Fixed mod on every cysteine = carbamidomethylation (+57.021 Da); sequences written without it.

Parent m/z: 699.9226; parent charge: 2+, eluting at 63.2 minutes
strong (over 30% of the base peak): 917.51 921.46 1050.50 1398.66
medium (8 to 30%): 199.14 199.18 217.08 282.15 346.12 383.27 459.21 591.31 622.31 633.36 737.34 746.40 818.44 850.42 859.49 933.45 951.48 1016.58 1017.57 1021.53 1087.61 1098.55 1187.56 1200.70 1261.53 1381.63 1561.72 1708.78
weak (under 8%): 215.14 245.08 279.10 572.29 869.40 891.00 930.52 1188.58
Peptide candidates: {"VVLAVVANPELFK": "99%"}
Theoretical neutral mass: 1397.8282 Da
Matched intensity: 24%
Backbone bonds with an ion: 6 of 12
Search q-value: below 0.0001
Protein match: DNA primase (dnaG, A0A0B7GW32)
Residues: 455-467
Residues whose order the peaks leave open: A7-N8, P9-K13
Fragment matches: 199.14 (b2), 383.27 (b4), 633.36 (y5), 818.44 (y7), 917.51 (y8), 1016.58 (y9), 1087.61 (y10), 1200.70 (y11)
Likely also present: IITDEIEDGVFYPNHEAIDFYHR [z=4] - 572.29 (b5), 622.31 (y4), 737.34 (y5), 850.42 (y6), 921.46 (y7), 1050.50 (y8), 1187.56 (y9), 1398.66 (y11), 1561.72 (y12), 1708.78 (y13)

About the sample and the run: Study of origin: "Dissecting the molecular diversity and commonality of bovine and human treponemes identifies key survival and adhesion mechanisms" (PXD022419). Digestion enzyme: trypsin. Spectra were acquired on Q Exactive.